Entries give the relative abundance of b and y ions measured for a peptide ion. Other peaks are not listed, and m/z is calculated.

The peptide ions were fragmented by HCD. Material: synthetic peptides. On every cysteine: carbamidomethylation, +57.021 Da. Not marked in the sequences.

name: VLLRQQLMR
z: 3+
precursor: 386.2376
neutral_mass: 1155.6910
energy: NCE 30
MZ: [175.119, 213.160, 306.159, 416.235, 419.243, 472.777, 491.797, 529.319, 547.302, 675.361]
i: [21, 5, 4, 6, 3, 100, 1, 81, 3, 11]
annotation: ["y1", "b2", "y2", "y6^2", "y3", "y7^2", "b8^2", "y8^2", "y4", "y5"]

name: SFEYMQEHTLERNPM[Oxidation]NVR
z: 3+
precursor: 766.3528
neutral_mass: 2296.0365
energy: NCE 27
MZ: [175.119, 235.108, 364.150, 527.214, 623.322, 632.318, 691.852, 756.373, 820.402, 885.922, 967.454, 1031.975, 1144.589]
i: [10, 46, 33, 7, 15, 6, 31, 29, 53, 77, 86, 100, 9]
annotation: ["y1", "b2", "b3", "b4", "y10^2", "y5", "y11^2", "y12^2", "y13^2", "y14^2", "y15^2", "y16^2", "y9"]

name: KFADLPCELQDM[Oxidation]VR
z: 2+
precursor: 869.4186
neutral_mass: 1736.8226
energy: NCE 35
MZ: [175.119, 274.187, 276.171, 347.208, 421.223, 462.235, 536.250, 575.319, 582.263, 638.805, 664.308, 777.392, 906.435, 961.445, 1066.466, 1074.529, 1163.518, 1276.602, 1391.629, 1462.667]
i: [28, 9, 20, 37, 22, 48, 7, 49, 18, 4, 9, 14, 10, 4, 10, 3, 100, 12, 5, 6]
annotation: ["y1", "y2", "b2", "b3", "y3", "b4", "y4", "b5", "y9^2", "y10^2", "y5", "y6", "y7", "b8", "y8", "b9", "y9", "y10", "y11", "y12"]

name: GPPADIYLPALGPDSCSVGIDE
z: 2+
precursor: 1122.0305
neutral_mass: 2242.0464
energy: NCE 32
MZ: [155.081, 252.134, 263.087, 438.198, 551.282, 714.346, 827.430, 995.520, 1078.436, 1108.604, 1135.457, 1248.541, 1416.631, 1529.715]
i: [8, 12, 57, 39, 54, 47, 100, 24, 17, 29, 40, 9, 84, 12]
annotation: ["b2", "b3", "y2", "b5", "b6", "b7", "b8", "b10", "y10", "b11", "y11", "y12", "y14", "y15"]

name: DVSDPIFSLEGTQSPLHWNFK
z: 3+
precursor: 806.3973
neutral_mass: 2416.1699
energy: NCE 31
MZ: [147.113, 215.103, 294.181, 302.135, 408.224, 417.162, 594.303, 657.833, 722.354, 731.362, 778.896, 822.412, 895.947, 941.499, 952.489, 1001.015, 1028.531, 1102.045, 1151.579, 1156.590, 1257.637, 1314.659, 1443.702, 1556.786, 1643.818]
i: [9, 100, 14, 9, 19, 6, 41, 13, 15, 35, 17, 33, 64, 46, 7, 54, 36, 24, 6, 14, 7, 47, 31, 8, 17]
annotation: ["y1", "b2", "y2", "b3", "y3", "b4", "y4", "y11^2", "y12^2", "y5", "y13^2", "y14^2", "y15^2", "y7", "y16^2", "y17^2", "y8", "y19^2", "y20^2", "y9", "y10", "y11", "y12", "y13", "y14"]

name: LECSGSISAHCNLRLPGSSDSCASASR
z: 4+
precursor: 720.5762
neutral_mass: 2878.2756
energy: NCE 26
MZ: [175.119, 243.134, 403.165, 420.220, 491.257, 651.288, 711.657, 714.662, 738.320, 778.362, 782.381, 797.369, 826.380, 839.402, 879.724, 898.433, 919.418, 922.738, 987.947, 1023.466, 1066.982]
i: [6, 36, 8, 4, 6, 4, 6, 15, 5, 5, 2, 21, 44, 4, 100, 4, 6, 20, 8, 4, 6]
annotation: ["y1", "b2", "b3", "y4", "y5", "y6", "y20^3", "b20^3", "y7", "y22^3", "y15^2", "y23^3", "y24^3", "y16^2", "y25^3", "b16^2", "y17^2", "y26^3", "y18^2", "y19^2", "y20^2"]